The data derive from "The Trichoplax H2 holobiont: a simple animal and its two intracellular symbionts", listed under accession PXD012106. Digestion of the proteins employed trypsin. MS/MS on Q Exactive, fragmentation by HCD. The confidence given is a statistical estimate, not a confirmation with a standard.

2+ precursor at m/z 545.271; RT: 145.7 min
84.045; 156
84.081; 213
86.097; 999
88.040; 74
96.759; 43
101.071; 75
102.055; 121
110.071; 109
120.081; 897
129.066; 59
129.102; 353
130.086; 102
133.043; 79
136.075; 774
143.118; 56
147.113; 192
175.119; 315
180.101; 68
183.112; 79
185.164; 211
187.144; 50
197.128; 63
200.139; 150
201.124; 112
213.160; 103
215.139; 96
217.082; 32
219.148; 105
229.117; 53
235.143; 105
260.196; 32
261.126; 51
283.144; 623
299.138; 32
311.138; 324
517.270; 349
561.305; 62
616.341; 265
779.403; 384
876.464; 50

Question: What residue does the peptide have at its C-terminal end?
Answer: The residue is arginine (R).

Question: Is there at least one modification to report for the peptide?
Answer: None to report.

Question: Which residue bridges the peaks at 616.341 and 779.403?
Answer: A residue mass of 163.063, that of tyrosine (Y), matches the observed gap of 163.062.

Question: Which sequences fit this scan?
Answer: {"FYYVGAVDR": "99%"}

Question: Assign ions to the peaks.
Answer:
| m/z | ion |
|---|---|
| 88.04 | immonium D |
| 101.07 | internal GA-CO |
| 120.08 | immonium F |
| 129.07 | internal GA |
| 136.08 | immonium Y |
| 175.12 | y1 |
| 283.14 | a2 |
| 311.14 | b2 |
| 517.27 | y5 |
| 616.34 | y6 |
| 779.40 | y7 |

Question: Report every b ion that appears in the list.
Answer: b2.

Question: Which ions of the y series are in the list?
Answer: y1, y5, y6 and y7.

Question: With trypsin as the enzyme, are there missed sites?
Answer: Count: 0.